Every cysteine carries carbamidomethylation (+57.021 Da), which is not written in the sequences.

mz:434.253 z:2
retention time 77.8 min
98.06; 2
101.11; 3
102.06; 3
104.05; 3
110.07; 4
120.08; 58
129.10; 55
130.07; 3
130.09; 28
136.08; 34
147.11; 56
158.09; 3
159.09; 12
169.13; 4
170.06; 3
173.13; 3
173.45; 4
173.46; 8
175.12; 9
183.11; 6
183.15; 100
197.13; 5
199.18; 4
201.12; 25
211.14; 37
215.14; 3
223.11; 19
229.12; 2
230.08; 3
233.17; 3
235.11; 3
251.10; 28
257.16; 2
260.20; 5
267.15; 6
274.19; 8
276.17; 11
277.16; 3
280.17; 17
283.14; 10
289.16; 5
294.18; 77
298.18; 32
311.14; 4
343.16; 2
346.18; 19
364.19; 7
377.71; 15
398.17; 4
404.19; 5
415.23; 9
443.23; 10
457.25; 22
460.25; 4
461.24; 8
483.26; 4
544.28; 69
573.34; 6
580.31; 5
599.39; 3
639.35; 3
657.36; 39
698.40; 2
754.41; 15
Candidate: LPISYFK
Match probability: 0.99
Modifications: none; Monoisotopic mass: 866.4902 Da; Matched intensity: 83%; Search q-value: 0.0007; Taxon: Fusobacterium nucleatum; Residues the ladder does not order: none
Marked peaks:
98.06; 2 unknown
101.11; 3 K immonium
102.06; 3 unknown
104.05; 3 unknown
110.07; 4 unknown
120.08; 58 F immonium
129.10; 55 y_1-H2O
130.07; 3 unknown
130.09; 28 y_1-NH3
136.08; 34 Y immonium
147.11; 56 y_1
158.09; 3 unknown
159.09; 12 unknown
169.13; 4 unknown
170.06; 3 unknown
173.13; 3 internal IS-CO
173.45; 4 unknown
173.46; 8 unknown
175.12; 9 unknown
183.11; 6 internal IS-H2O
183.15; 100 a_2
197.13; 5 unknown
199.18; 4 unknown
201.12; 25 internal IS
211.14; 37 b_2
215.14; 3 unknown
223.11; 19 internal SY-CO
229.12; 2 unknown
230.08; 3 unknown
233.17; 3 unknown
235.11; 3 unknown
251.10; 28 internal SY
257.16; 2 unknown
260.20; 5 unknown
267.15; 6 unknown
274.19; 8 unknown
276.17; 11 y_2-H2O
277.16; 3 y_2-NH3
280.17; 17 internal PIS-H2O
283.14; 10 internal YF-CO
289.16; 5 unknown
294.18; 77 y_2
298.18; 32 internal PIS
311.14; 4 internal YF
343.16; 2 unknown
346.18; 19 internal ISY-H2O
364.19; 7 internal ISY
377.71; 15 y_6²⁺
398.17; 4 internal SYF
404.19; 5 unknown
415.23; 9 unknown
443.23; 10 unknown
457.25; 22 y_3
460.25; 4 unknown
461.24; 8 internal PISY
483.26; 4 unknown
544.28; 69 y_4
573.34; 6 unknown
580.31; 5 unknown
599.39; 3 unknown
639.35; 3 y_5-H2O
657.36; 39 y_5
698.40; 2 unknown
754.41; 15 y_6

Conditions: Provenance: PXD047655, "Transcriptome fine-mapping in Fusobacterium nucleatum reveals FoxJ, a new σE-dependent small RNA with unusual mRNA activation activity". Organism: Fusobacterium nucleatum subsp. nucleatum ATCC 23726. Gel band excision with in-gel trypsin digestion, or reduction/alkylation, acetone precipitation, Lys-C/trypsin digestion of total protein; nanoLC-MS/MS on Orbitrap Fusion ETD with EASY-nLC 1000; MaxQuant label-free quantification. Experimental condition: strain: ATCC 23726; material: cells; genome: NZ_CP028109.1. The enzyme used for digestion was trypsin. Recorded with HCD fragmentation (instrument: Orbitrap Fusion).